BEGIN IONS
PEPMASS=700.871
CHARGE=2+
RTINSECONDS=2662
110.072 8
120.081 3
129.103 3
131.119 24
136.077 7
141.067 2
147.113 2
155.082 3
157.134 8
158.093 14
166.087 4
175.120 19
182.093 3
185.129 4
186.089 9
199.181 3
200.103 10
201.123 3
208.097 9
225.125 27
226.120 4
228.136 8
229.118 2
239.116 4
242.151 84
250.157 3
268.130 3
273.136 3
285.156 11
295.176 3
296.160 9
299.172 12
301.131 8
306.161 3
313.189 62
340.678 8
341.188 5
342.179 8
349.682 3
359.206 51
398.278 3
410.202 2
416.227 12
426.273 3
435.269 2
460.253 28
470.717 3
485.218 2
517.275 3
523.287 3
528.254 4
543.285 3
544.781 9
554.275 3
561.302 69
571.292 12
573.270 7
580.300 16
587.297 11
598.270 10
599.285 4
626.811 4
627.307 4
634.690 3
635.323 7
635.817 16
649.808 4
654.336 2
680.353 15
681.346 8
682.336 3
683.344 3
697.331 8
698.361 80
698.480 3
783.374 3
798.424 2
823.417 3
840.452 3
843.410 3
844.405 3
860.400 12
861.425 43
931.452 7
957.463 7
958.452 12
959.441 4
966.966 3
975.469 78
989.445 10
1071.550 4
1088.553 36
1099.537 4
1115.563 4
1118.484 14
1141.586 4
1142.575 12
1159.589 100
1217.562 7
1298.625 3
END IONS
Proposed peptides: {"IQALNYHTTPSR": "99%"}
Modified residues: none
Theoretical neutral mass: 1399.7208 Da
Matched intensity: 75%
From protein: Kelch-like protein 34 (KLHL34, Q8N239)
Position in protein: 253-264
Species: Homo sapiens
Precursor neutral mass: 1399.727 Da
Order taken from the database: I1-Q2, P10-S11
Peak annotations: y10 at 1159.589 | b2 at 242.151 | y6 at 698.361 | y8 at 975.469 | y5 at 561.302 | b3 at 313.189 | y3 at 359.206 | y7 at 861.425 | y9 at 1088.553 | y4 at 460.253 | b2-NH3 at 225.125 | y1 at 175.120 | y10^2 at 580.300 | y11-NH3^2 at 635.817 | y6-H2O at 680.353 | y1-NH3 at 158.093 | y10-H2O^2 at 571.292 | y10-NH3 at 1142.575 | internal-ALN at 299.172 | internal-QA at 200.103 | b3-NH3 at 296.160 | y9^2 at 544.781 | H immonium at 110.072 | y3-NH3 at 342.179 | internal-LN at 228.136 | y6-H2O^2 at 340.678 | internal-YH at 301.131 | internal-AL-CO at 157.134 | Y immonium at 136.077 | y8-H2O at 957.463 | y11-H2O^2 at 635.323 | internal-AL at 185.129 | internal-HT at 239.116 | y10-H2O at 1141.586 | a4 at 398.278 | b4 at 426.273 | y7-NH3 at 844.405 | b5-NH3 at 523.287 | y7-H2O at 843.410 | internal-YH-CO at 273.136 | b3-H2O at 295.176 | y6^2 at 349.682 | b7-NH3 at 823.417

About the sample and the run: The biological material was derived from Homo sapiens. Fragmentation type: HCD.